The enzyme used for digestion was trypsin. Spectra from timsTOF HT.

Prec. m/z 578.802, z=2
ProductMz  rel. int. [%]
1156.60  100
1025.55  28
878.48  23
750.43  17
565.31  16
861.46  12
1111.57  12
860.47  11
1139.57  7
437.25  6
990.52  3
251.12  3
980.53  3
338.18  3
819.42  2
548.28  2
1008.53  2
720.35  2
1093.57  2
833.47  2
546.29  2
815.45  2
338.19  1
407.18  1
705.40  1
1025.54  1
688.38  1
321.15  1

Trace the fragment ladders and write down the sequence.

Precursor m/z = 578.802, charge = 2+, neutral mass = 1155.589 Da.

y ions in order from the C-terminus, measured from water plus a proton (19.018):
y2 338.18: +319.16 = a gap that may be R + Y (this step gives no order)
y3 437.25: +99.07 = V
y4 565.31: +128.06 = Q
y5 750.43: +185.12 = K(+57.02)
y6 878.48: +128.05 = Q
y7 1025.55: +147.07 = F
Step from the last y ion to MH+: 131.05 = M

b series, read from the N-terminus, starting from a proton (1.007):
b(n) 407.18: +406.17 = a stretch of undetermined residues
b(n) 720.35: +313.17 = a stretch of undetermined residues
b(n) 819.42: +99.07 = V
From: last b ion; to: whole peptide (MH+ - H2O); difference: 319.17 = a gap that may be R + Y (this step gives no order)

Combined: MFQK[Carbamidomethyl]QV[319.16 Da]. These steps give only the mass of each gap.

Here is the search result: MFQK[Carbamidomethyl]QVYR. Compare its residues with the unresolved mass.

319.16 Da is YR, whose residues add up to 319.164.
Peptide mass: 1155.586 Da (calculated).

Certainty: fairly high
Explained peaks: 338.18 = y2; 437.25 = y3; 565.31 = y4; 750.43 = y5; 878.48 = y6; 1025.55 = y7; 407.18 = b3; 720.35 = b5; 819.42 = b6; 321.15 = y2-17; 548.28 = y4-17; 861.46 = y6-17; 1008.53 = y7-17; 251.12 = a2; 1156.60 = precursor